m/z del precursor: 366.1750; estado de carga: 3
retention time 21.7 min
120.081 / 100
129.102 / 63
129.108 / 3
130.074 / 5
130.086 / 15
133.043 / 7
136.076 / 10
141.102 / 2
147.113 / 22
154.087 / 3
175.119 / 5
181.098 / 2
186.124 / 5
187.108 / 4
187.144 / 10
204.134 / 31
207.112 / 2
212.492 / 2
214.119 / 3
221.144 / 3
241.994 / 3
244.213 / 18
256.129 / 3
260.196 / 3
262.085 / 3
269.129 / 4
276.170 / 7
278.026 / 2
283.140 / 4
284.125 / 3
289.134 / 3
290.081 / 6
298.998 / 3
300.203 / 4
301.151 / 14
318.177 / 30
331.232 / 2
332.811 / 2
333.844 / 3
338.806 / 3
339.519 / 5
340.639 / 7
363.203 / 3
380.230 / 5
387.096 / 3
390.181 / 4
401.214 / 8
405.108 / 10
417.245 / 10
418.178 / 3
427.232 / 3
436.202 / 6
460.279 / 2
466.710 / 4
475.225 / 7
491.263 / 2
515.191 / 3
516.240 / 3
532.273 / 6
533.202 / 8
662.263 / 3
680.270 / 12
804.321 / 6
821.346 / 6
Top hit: FKC(cam)EDVNGK
How sure: 99%
Mass error: +1.2 ppm
Matched intensity: 75%
Bonds covered: 8 of 8
Residues whose order the peaks leave open: none
Fragment matches: 120.081 (immonium F); 129.102 (y1-H2O); 204.134 (y2); 318.177 (y3); 147.113 (y1); 130.086 (y1-NH3); 301.151 (y3-NH3); 680.270 (b5); 405.108 (C(cam)ED internal); 417.245 (y4); 533.202 (KC(cam)ED internal); 276.170 (b2); 475.225 (y8²⁺); 133.043 (immonium C(cam)); 340.639 (b5²⁺); 821.346 (y7); 532.273 (y5); 290.081 (C(cam)E internal); 436.202 (b3); 804.321 (y7-NH3); 186.124 (y2-H2O); 130.074 (b2-NH3²⁺); 466.710 (y8-NH3²⁺); 187.108 (y2-NH3); 262.085 (C(cam)E-CO internal); 214.119 (VN internal); 289.134 (KC(cam) internal); 418.178 (KC(cam)E internal); 662.263 (b5-H2O); 387.096 (C(cam)ED-H2O internal)
Probably mixed in: KAYQM(ox)EAIK, charge 3, m/z 366.53; its peaks: 260.196 (y2); 331.232 (y3); 363.203 (b3); 460.279 (y4); 491.263 (b4)

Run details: The sample analysed here came from Entamoeba histolytica HM-1:IMSS. Sample details: strain: HM-1:IMSS; material: trophozoites; genotype: empty vector (pEhEx-HA mock); treatment: DSP crosslinking; medium: BIS medium; extract: anti-HA co-immunoprecipitation eluate. Proteins were digested with trypsin. Note that the instrument was Orbitrap Fusion Lumos.